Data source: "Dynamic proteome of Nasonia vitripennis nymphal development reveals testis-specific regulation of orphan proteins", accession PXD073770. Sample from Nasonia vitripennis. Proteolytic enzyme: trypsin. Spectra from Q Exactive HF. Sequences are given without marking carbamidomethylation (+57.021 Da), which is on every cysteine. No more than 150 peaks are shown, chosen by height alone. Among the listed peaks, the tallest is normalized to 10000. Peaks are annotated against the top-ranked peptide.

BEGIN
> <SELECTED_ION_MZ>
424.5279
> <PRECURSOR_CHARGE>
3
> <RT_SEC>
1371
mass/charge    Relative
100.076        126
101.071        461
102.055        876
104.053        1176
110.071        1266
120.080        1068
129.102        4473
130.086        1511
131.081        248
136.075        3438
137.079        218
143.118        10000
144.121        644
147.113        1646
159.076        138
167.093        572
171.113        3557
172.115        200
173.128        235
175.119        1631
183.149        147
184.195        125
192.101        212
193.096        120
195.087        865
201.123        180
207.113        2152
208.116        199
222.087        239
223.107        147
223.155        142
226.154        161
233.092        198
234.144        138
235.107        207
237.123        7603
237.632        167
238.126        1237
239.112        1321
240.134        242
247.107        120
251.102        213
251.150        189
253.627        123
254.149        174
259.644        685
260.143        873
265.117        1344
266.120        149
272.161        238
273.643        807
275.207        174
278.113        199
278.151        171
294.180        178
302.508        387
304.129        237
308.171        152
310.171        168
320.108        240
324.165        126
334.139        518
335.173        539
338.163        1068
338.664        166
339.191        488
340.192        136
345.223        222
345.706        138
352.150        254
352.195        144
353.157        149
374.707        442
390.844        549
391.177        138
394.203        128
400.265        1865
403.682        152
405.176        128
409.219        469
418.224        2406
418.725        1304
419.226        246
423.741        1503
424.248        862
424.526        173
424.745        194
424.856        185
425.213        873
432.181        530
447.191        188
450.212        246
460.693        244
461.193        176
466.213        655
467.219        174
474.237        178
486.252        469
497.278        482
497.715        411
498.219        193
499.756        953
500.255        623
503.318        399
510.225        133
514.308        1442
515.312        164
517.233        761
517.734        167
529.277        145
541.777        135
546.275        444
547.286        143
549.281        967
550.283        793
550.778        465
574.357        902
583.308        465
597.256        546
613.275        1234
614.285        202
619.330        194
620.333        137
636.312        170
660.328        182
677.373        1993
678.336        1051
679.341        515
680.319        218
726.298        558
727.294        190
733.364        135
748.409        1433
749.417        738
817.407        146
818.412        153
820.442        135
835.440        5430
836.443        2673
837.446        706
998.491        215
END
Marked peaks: 147.113 -> y1, 278.151 -> y2, 335.173 -> y3, 466.213 -> y4, 597.256 -> y5, 726.298 -> y6, 432.181 -> y7++, 460.693 -> y8++, 517.233 -> y9++, 390.844 -> y10+++, 239.112 -> b2, 352.195 -> b3, 409.219 -> b4, 546.275 -> b5, 273.643 -> b5++, 338.163 -> b6++, 403.682 -> b7++, 497.715 -> b9++, 129.102 -> y1-H2O, 130.086 -> y1-NH3, 260.143 -> y2-H2O, 424.526 -> precursor+++, 102.055 -> E immonium, 104.053 -> M immonium, 110.071 -> H immonium, 338.664 -> b6++ isotope, 391.177 -> y10+++ isotope, 424.856 -> precursor+++ isotope, 461.193 -> y8++ isotope, 467.219 -> y4 isotope, 498.219 -> b9++ isotope, 517.734 -> y9++ isotope
Putative IDs:
#1 THLGHEMMGMK: 0.99
Modifications: none
Mass error: -0.2 ppm
Share of listed intensity explained: 22%
Bond coverage: 10 of 10
Protein match: Uncharacterized protein (A0A7M7TCF4)
Position in protein: 197-207
Organism: Nasonia vitripennis
Precursor neutral mass: 1270.562 Da
Order not shown by the fragments: none
Probably mixed in: AVTYSAYNPKR (3+, m/z 423.89): 171.113 -> b2, 175.119 -> y1, 272.161 -> b3, 400.265 -> y3, 514.308 -> y4, 677.373 -> y5, 748.409 -> y6, 835.440 -> y7